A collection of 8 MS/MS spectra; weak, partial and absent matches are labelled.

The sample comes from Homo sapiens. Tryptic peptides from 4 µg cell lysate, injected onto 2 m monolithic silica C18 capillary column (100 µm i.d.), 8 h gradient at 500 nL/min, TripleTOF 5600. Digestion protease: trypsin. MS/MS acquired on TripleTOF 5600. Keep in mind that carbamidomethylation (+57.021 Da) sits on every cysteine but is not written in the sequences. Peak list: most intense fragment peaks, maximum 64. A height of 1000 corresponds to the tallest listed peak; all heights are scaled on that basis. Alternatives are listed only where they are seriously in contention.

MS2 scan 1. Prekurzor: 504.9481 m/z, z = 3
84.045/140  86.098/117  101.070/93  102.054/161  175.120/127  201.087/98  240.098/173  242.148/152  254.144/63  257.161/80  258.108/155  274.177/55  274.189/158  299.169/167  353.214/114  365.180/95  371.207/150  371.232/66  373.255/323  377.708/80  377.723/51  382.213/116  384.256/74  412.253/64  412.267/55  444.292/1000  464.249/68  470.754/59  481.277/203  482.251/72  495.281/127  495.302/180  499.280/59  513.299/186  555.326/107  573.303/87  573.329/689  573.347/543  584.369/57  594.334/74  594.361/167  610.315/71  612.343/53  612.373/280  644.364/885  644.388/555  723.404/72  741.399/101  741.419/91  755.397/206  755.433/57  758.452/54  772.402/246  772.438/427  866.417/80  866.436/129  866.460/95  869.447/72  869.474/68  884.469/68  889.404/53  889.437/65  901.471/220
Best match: IQGLTVEQAEAVVR (0.99)
Fragment assignments: 175.120: y1, 274.189: y2, 373.255: y3, 444.292: y4, 573.329: y5, 644.364: y6, 772.438: y7, 901.471: y8, 242.148: b2, 299.169: b3, 412.253: b4, 513.299: b5, 612.373: b6, 741.419: b7, 869.474: b8, 257.161: y2-NH3, 555.326: y5-H2O, 755.397: y7-NH3, 377.708: y7-H2O++, 594.361: b6-H2O, 723.404: b7-H2O, 499.280: precursor-NH3+++, 201.087: internal AE, 240.098: internal EQ-H2O, 258.108: internal EQ, 84.045: immonium E-H2O, 86.098: immonium L/I, 101.070: immonium Q, 102.054: immonium E

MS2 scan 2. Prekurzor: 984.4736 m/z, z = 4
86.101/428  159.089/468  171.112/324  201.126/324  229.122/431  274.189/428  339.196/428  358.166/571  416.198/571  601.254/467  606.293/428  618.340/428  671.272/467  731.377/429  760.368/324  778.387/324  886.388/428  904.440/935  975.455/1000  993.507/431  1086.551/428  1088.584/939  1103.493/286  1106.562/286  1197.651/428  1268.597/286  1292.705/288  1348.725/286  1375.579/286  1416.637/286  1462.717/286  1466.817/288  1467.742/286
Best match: DIEVTSSPDDSIGCLSFSPPTLPGNFLIAGSWANDVR (0.60)
Fragment assignments: 274.189: y2, 760.368: y6, 904.440: y8, 975.455: y9, 1348.725: y12, 1462.717: y13, 229.122: b2, 358.166: b3, 201.126: a2, 416.198: internal PGNF, 159.089: immonium W

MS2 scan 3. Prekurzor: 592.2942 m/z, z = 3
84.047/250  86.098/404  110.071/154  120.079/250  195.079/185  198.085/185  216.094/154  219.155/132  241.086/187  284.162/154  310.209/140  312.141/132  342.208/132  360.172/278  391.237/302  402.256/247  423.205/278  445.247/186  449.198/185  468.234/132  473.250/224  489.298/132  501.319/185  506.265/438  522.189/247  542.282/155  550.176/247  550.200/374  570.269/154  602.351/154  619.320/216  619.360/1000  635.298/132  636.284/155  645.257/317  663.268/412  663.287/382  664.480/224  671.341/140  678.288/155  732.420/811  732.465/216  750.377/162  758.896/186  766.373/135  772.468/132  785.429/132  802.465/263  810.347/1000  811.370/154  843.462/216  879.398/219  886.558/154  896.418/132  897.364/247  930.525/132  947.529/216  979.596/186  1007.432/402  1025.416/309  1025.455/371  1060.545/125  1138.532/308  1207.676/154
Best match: EEDGHLFSQLLDMLK (0.99)
Fragment assignments: 391.237: y3, 506.265: y4, 619.360: y5, 732.420: y6, 947.529: y8, 1207.676: y10, 758.896: y13++, 635.298: b11++, 843.462: y7-NH3, 750.377: y13-NH3++, 241.086: b2-H2O, 550.200: b5-H2O, 663.268: b6-H2O, 810.347: b7-H2O, 897.364: b8-H2O, 449.198: b8-H2O++, 1025.416: b9-H2O, 1138.532: b10-H2O, 86.098: immonium L/I, 110.071: immonium H, 120.079: immonium F

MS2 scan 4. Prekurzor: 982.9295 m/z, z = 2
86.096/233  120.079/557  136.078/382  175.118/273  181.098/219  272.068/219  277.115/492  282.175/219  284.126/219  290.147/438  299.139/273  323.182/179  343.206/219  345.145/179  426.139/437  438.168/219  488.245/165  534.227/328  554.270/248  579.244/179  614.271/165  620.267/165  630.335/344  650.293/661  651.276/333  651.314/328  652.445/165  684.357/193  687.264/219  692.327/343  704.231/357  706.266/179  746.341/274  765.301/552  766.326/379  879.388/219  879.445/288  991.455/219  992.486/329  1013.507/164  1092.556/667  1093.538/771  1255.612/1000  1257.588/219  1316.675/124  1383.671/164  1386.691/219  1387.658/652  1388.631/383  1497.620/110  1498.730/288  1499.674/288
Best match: AAFECMYTLLDSCLDR (0.90)
Fragment assignments: 175.118: y1, 650.293: y5, 1092.556: y9, 1255.612: y10, 290.147: b3, 86.096: immonium L/I, 120.079: immonium F, 136.078: immonium Y

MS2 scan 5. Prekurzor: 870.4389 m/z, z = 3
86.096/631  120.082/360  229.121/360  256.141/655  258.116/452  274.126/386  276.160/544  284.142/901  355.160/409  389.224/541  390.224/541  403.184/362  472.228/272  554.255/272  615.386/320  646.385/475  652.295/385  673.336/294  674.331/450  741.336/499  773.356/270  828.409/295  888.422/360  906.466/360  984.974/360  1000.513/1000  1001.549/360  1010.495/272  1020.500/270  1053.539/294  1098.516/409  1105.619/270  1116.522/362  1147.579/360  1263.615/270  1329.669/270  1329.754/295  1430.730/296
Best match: LFQIIEQFCPWFPEQGTLDLK (0.90)
Fragment assignments: 646.385: y6, 1000.513: y9, 1147.579: y10, 1430.730: y12, 389.224: b3, 615.386: b5, 1001.549: b8-H2O, 355.160: internal PEQ, 86.096: immonium L/I, 120.082: immonium F

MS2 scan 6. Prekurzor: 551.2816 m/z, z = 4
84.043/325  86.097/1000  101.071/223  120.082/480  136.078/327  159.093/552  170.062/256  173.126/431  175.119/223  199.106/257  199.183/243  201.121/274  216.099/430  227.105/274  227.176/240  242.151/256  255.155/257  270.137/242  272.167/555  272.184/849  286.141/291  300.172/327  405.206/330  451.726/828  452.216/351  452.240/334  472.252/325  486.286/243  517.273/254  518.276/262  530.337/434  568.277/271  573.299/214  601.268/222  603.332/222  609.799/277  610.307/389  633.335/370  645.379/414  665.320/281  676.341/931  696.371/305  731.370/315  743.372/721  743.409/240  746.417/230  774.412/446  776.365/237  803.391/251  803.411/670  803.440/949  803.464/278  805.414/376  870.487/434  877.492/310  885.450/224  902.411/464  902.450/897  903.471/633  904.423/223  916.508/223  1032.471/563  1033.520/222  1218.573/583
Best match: VVSSLQQEIWEEEDLNRK (0.90)
Fragment assignments: 530.337: y4, 645.379: y5, 774.412: y6, 903.471: y7, 1218.573: y9, 609.799: y9++, 486.286: b5, 885.450: y7-H2O, 601.268: y9-NH3++, 84.043: immonium E-H2O, 86.097: immonium L/I, 101.071: immonium Q, 159.093: immonium W

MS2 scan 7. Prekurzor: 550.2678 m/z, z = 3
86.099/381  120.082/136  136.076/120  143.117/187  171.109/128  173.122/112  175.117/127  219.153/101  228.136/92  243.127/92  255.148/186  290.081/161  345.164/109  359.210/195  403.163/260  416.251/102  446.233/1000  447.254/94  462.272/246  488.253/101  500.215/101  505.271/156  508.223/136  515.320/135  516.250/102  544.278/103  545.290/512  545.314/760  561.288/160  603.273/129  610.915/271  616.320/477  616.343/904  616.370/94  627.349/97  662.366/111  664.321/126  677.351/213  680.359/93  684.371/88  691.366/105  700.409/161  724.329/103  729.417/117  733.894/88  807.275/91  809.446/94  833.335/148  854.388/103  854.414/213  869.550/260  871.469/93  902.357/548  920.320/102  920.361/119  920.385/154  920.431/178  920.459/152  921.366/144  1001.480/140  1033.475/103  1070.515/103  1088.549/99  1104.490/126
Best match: CELLSDDSLAVSSPR (0.90)
Fragment assignments: 175.117: y1, 359.210: y3, 446.233: y4, 545.314: y5, 616.343: y6, 729.417: y7, 680.359: y13++, 290.081: b2, 403.163: b3, 516.250: b4, 603.273: b5, 833.335: b7, 920.361: b8, 1104.490: b10, 255.148: y2-NH3, 902.357: b8-H2O, 488.253: a4, 86.099: immonium L/I

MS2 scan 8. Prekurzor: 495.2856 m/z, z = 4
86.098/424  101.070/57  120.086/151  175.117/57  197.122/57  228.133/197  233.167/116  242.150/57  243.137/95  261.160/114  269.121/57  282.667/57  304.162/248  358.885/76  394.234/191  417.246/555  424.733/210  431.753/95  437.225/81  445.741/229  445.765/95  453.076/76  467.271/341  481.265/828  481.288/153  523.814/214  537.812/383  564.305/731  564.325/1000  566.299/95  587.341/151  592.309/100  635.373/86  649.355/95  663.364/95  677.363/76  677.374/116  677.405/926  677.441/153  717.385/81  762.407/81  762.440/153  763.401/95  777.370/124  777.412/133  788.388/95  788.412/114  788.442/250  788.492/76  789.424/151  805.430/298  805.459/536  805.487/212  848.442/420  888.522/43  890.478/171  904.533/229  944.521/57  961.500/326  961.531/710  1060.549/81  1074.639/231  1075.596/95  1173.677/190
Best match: IGGQVHAVQALVQLFLER (0.99)
Fragment assignments: 175.117: y1, 304.162: y2, 417.246: y3, 564.305: y4, 677.405: y5, 805.459: y6, 904.533: y7, 228.133: b3, 592.309: b6, 663.364: b7, 762.440: b8, 890.478: b9, 445.741: b9++, 961.531: b10, 481.265: b10++, 537.812: b11++, 1173.677: b12, 587.341: b12++, 788.442: y6-NH3, 394.234: y6-H2O++, 437.225: b9-NH3++, 564.325: a6, 233.167: internal LF-CO, 242.150: internal QL, 243.137: internal LE, 261.160: internal LF, 86.098: immonium L/I, 101.070: immonium Q